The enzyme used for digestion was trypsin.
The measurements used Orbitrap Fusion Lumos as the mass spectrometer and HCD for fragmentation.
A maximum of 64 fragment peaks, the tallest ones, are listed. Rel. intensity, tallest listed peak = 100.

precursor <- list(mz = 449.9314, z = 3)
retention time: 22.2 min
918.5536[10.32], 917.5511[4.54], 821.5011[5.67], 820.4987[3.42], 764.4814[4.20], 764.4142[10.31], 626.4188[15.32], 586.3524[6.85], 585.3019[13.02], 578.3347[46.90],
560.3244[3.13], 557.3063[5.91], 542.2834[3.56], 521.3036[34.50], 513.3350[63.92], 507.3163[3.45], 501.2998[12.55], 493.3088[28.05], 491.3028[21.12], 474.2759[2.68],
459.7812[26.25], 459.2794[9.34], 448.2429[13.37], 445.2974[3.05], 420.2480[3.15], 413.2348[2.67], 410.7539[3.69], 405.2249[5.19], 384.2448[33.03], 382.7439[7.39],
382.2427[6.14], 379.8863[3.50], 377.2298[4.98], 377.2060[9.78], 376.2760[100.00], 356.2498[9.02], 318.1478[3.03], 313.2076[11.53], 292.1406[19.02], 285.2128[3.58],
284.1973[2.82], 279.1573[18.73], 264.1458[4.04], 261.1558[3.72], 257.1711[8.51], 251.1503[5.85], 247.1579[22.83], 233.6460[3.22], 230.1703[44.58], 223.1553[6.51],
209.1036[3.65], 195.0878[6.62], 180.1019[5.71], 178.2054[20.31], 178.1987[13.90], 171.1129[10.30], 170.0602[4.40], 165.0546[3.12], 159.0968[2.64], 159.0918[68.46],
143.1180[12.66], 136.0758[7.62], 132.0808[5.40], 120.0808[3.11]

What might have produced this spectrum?
IGIM(+15.99)PGHIHK(+229.16)
How sure: very high, 99%
Other possibilities: none

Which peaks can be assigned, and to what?
* 143.1180 = a2
* 171.1129 = b2
* 230.1703 = tag ion
* 257.1711 = y2++
* 284.1973 = b3
* 292.1406 = int(PGH)
* 318.1478 = int(GIM(+15.99))
* 376.2760 = y1
* 382.2427 = y4++
* 405.2249 = int(PGHI)
* 410.7539 = y5++
* 459.2794 = y6++
* 513.3350 = y2
* 542.2834 = int(PGHIH)
* 585.3019 = b6
* 626.4188 = y3
* 820.4987 = y5
* 917.5511 = y6

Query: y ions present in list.
y1, y2, y3, y4, y5 and y6.

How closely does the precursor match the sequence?
That is an error of +2.1 ppm, since the calculated m/z is 449.9305.

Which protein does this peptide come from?
Succinate--CoA ligase [ADP/GDP-forming] subunit alpha, mitochondrial (Suclg1, Q9WUM5), residues 183 to 192.

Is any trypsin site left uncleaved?
Missed cleavages: none.